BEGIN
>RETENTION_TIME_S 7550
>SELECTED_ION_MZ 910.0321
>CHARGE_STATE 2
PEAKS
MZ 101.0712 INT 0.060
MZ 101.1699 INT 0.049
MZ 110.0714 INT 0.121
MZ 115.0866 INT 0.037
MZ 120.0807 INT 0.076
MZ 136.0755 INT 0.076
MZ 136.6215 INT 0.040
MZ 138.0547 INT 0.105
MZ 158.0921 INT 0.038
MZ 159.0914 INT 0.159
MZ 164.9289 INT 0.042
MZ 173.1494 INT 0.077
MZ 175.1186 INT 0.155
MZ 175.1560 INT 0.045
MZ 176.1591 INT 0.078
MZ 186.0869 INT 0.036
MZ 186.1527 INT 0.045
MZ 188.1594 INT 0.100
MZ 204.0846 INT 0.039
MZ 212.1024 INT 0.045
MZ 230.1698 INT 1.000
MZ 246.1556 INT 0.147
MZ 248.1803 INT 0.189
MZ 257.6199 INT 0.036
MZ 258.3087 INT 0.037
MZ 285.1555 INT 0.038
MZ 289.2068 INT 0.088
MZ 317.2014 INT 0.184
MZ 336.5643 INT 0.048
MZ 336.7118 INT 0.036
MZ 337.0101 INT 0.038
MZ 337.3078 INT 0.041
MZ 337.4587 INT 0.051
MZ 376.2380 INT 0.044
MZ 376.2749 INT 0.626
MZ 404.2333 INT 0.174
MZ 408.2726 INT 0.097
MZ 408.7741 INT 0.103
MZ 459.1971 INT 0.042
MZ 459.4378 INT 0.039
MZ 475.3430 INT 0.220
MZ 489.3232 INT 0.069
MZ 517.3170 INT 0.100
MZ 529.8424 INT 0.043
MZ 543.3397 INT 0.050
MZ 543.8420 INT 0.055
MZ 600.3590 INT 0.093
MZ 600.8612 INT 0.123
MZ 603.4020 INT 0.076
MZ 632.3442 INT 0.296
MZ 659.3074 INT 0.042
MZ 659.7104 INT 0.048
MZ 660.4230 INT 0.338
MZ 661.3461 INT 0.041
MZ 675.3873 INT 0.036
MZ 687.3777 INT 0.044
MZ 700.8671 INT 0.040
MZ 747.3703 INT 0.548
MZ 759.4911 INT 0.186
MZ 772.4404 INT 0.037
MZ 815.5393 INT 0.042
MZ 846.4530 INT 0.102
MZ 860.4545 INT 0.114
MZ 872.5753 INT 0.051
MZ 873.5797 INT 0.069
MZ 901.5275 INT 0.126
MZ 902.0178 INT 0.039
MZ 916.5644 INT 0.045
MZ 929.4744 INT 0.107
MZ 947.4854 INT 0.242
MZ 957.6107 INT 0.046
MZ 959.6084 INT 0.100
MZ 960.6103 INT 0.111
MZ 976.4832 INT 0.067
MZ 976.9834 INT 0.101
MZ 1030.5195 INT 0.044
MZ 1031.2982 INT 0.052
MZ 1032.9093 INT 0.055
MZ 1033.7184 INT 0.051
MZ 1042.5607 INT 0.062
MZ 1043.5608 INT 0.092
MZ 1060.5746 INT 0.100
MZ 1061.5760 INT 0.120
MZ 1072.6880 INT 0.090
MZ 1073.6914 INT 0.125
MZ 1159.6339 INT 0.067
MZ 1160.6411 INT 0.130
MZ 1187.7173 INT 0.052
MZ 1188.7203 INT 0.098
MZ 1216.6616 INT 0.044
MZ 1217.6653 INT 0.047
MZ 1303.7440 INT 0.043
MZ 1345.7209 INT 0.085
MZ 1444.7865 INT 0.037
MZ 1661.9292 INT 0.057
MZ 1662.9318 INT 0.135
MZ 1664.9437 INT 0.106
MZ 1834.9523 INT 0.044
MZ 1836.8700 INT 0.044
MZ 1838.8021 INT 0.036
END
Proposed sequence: [+229.1629]-SSLDDLSIVGQVK[+229.1629], probability 0.99
PTMs: a TMT 6/10/11-plex tag on the N-terminus and a TMT 6/10/11-plex tag on K13; Precursor error: -0.4 ppm; Explained intensity: 54%; Protein match: Monoacylglycerol lipase ABHD6 (Abhd6, Q8R2Y0); Neutral mass: 1818.050 Da; Residues whose order the peaks leave open: none
Peak assignments:
| m/z | ion |
|---|---|
| 376.27 | y1 +K[+229.1629] |
| 475.34 | y2 +V |
| 603.40 | y3 +Q |
| 660.42 | y4 +G |
| 759.49 | y5 +V |
| 872.58 | y6 +I |
| 959.61 | y7 +S |
| 1072.69 | y8 +L |
| 1187.72 | y9 +D |
| 317.20 | b1 +[+229.1629]-S |
| 404.23 | b2 +S |
| 517.32 | b3 +L |
| 632.34 | b4 +D |
| 747.37 | b5 +D |
| 860.45 | b6 +L |
| 947.49 | b7 +S |
| 1060.57 | b8 +I |
| 1159.63 | b9 +V |
| 1216.66 | b10 +G |
| 929.47 | b7-18 |
| 1042.56 | b8-18 |
| 289.21 | a1 |
| 376.24 | a2 |
| 489.32 | a3 |
| 158.09 | internal GQ-28 |
| 186.09 | internal GQ |
| 285.16 | internal VGQ |
| 101.07 | imm Q |
| 230.17 | whole tag |
| 960.61 | y7+i |
| 1061.58 | b8+i |
| 1217.67 | b10+i |

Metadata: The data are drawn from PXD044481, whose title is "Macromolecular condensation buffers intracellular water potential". Source organism: Mus musculus. Primary mouse lung fibroblasts were adapted for two weeks to different temperatures and medium osmolarities to study proteome and phosphoproteome adaptation to changes in water potential. Ten samples (five conditions in duplicate) were TMT-labelled, pooled and fractionated. The sample: material: primary lung fibroblasts; tmt channels: control, hypoosmotic, hyperosmotic, low temperature, high temperature (duplicates) mixed in one run. The proteins had been digested by trypsin. The instrument in this experiment was Q Exactive; ions were fragmented by HCD.